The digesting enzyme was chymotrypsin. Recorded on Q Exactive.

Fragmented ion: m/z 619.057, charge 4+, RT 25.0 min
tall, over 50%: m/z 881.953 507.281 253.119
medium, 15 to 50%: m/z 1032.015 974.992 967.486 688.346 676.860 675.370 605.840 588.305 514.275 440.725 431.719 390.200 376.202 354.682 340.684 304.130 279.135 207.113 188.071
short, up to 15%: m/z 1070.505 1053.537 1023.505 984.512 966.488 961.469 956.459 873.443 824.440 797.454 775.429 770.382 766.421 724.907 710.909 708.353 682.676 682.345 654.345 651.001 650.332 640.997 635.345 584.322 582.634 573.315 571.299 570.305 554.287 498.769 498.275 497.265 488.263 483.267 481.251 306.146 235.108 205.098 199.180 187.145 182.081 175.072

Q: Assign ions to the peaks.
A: 253.119 = y2+ +SF | 514.275 = b4+ | 571.299 = b5+ +G | 708.353 = b6+ +H | 354.682 = b6++ | 390.200 = b7++ +A | 440.725 = b8++ +T | 497.265 = b9++ +I | 554.287 = b10++ +N | 824.440 = b15++ | 881.953 = b16++ +D | 588.305 = b16+++ | 974.992 = b17++ +W | 650.332 = b17+++ | 1032.015 = b18++ +N | 688.346 = b18+++ | 235.108 = y2-H2O+ | 431.719 = b8-H2O++ | 488.263 = b9-H2O++ | 873.443 = b16-NH3++ | 966.488 = b17-NH3++ | 1023.505 = b18-NH3++ | 175.072 = int SS

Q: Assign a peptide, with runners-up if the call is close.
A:
  KRNDGHATINGLRVDDWNASSF | 0.99

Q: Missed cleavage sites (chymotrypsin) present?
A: Missed sites: 2, after L12 and W17.